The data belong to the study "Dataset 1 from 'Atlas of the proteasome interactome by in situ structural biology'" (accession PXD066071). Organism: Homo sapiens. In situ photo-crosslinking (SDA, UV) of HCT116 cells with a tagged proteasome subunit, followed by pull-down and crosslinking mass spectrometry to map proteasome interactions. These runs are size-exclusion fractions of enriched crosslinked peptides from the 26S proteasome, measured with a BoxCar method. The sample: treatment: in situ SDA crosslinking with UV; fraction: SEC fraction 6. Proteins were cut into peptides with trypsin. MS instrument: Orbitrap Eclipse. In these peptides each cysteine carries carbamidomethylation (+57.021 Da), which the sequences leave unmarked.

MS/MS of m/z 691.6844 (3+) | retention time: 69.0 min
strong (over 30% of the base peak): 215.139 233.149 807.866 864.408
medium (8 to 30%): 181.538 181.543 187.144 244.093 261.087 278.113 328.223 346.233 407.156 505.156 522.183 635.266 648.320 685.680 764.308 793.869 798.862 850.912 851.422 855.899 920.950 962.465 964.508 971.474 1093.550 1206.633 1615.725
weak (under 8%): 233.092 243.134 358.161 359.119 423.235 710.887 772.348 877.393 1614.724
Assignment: YNEDLELEDAIHTAILTL (prob. 99%)
Modified residues: none | Monoisotopic mass: 2072.0314 Da | Explained intensity: 77% | Bond coverage: 11 of 17 | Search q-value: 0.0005 | Measured neutral mass: 2072.031 Da | Peptide ends: one end was not made by the enzyme
Assignments:
  233.149 y2
  346.233 y3
  278.113 b2
  407.156 b3
  522.183 b4
  635.266 b5
  764.308 b6
  877.393 b7
  772.348 b13++
  1614.724 b14
  807.866 b14++
  864.408 b15++
  920.950 b16++
  971.474 b17++
  215.139 y2-H2O
  328.223 y3-H2O
  710.887 y13-H2O++
  261.087 b2-NH3
  505.156 b4-NH3
  798.862 b14-H2O++
  855.899 b15-NH3++
  962.465 b17-H2O++
  685.680 prec-H2O+++
  243.134 int(LE)
  244.093 int(NE)
  358.161 int(EDL)
  359.119 int(NED)
  423.235 int(AIHT)
  1615.725 b14 isotope